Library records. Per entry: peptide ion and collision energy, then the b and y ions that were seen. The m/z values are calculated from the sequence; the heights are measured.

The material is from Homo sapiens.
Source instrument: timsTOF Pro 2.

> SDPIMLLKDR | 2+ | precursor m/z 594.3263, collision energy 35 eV
290.15 17 y2
300.12 10 b3
413.20 13 b4
418.24 14 y3
531.32 22 y4
544.24 18 b5
644.41 32 y5
657.33 6 b6
770.41 8 b7
775.45 100 y6
888.53 16 y7
898.51 7 b8
985.59 7 y8
1013.53 15 b9

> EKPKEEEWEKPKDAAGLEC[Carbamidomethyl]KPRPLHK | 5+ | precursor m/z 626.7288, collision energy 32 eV
284.17 8 y2
582.82 70 y9++
639.36 48 y10++
667.87 64 y11++
703.39 36 y12++
738.91 47 y13++
747.46 24 y6
796.42 48 y14++
860.47 100 y15++
875.56 62 y7
909.00 57 y16++
1035.59 25 y8
1056.50 32 b8
1164.63 47 y9
1185.54 36 b9

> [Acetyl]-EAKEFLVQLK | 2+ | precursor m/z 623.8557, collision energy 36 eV
260.20 42 y2
487.32 68 y4
600.41 60 y5
647.30 69 b5
760.39 100 b6
859.46 86 b7
987.51 69 b8
1100.60 46 b9

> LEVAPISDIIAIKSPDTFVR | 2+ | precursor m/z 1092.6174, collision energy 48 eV
413.24 68 b4
510.29 30 b5
522.30 51 y4
623.38 58 b6
710.41 46 b7
821.42 70 y7
825.44 47 b8
938.52 10 b9
949.51 100 y8
1051.60 61 b10
1062.59 44 y9
1133.63 24 y10
1235.72 57 b12
1474.83 10 y13

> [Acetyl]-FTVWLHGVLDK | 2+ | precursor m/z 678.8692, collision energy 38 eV
262.14 60 y2
375.22 31 y3
474.29 100 y4
668.37 42 y6
883.45 47 b7
982.51 35 b8
1066.60 49 y9
1095.60 42 b9
1210.63 47 b10

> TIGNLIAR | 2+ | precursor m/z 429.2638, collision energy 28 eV
272.16 100 b3
359.24 56 y3
472.32 61 y4
586.37 53 y5
643.39 88 y6
756.47 23 y7

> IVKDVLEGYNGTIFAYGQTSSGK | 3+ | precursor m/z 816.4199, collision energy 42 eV
479.25 38 y5
555.35 47 b5
579.79 45 y11++
594.82 100 b11++
664.33 51 y7
797.48 29 b7
827.39 63 y8
854.50 29 b8
898.43 39 y9
1017.56 26 b9
1045.49 100 y10
1158.58 49 y11
1188.63 28 b11
1259.63 43 y12
1289.67 31 b12
1316.65 23 y13
1402.76 27 b13
1430.69 14 y14

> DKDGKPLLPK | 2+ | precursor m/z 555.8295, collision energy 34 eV
244.17 100 y2
357.25 40 y3
359.16 38 b3
470.33 45 y4
544.27 47 b5
567.39 41 y5
641.33 14 b6
695.48 48 y6
752.50 45 y7
754.41 57 b7
867.49 64 b8
867.53 39 y8
964.55 30 b9
995.62 32 y9